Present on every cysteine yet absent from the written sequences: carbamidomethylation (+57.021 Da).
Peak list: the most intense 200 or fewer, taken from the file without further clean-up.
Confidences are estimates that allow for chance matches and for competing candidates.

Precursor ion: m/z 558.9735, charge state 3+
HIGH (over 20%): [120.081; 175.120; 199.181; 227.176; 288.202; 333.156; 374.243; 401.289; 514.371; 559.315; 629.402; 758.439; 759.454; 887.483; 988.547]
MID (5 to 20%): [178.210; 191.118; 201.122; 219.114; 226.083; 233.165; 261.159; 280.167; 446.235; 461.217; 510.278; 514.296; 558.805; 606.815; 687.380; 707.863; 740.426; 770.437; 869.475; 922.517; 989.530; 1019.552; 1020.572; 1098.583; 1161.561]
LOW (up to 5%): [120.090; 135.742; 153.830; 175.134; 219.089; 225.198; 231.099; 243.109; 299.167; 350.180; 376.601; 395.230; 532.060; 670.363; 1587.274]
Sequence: LLFANQTEEDILLR
ID confidence: 0.99
Molecular formula: C75H123N19O24; Share of listed intensity explained: 80%; Bond coverage: 10 of 13; Neutral mass: 1673.899 Da; Order taken from the database: A4-Q6
Peak assignments: 175.120 [y1 +R], 288.202 [y2 +L], 401.289 [y3 +L], 514.371 [y4 +I], 629.402 [y5 +D], 758.439 [y6 +E], 887.483 [y7 +E], 988.547 [y8 +T], 227.176 [b2 +LL], 374.243 [b3 +F], 687.380 [b6 +ANQ], 1161.561 [b10], 740.426 [y6-H2O], 869.475 [y7-H2O], 1098.583 [y9-H2O], 606.815 [y10-H2O(2+)], 670.363 [b6-NH3], 199.181 [a2], 191.118 [int(FA-CO)], 219.114 [int(FA)], 231.099 [int(TE)], 233.165 [int(LF-CO)], 243.109 [int(NQ)], 261.159 [int(LF)], 333.156 [int(FAN)], 461.217 [int(FANQ)], 120.081 [F immonium]

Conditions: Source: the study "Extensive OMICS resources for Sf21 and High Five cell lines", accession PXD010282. The study's record names Spodoptera frugiperda and Trichoplusia ni. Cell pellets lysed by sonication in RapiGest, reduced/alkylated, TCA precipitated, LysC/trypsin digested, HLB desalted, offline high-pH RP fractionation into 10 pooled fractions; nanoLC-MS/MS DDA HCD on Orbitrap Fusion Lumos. Sample conditions: strain: High Five; material: cells; extract: tryptic peptides, high pH reversed-phase prefractionated; method: MaxQuant Andromeda peak list, HCD FTMS. The peptides come from proteins digested with trypsin. Fragment m/z values are singly charged equivalents where a charge could be assigned, and as recorded otherwise.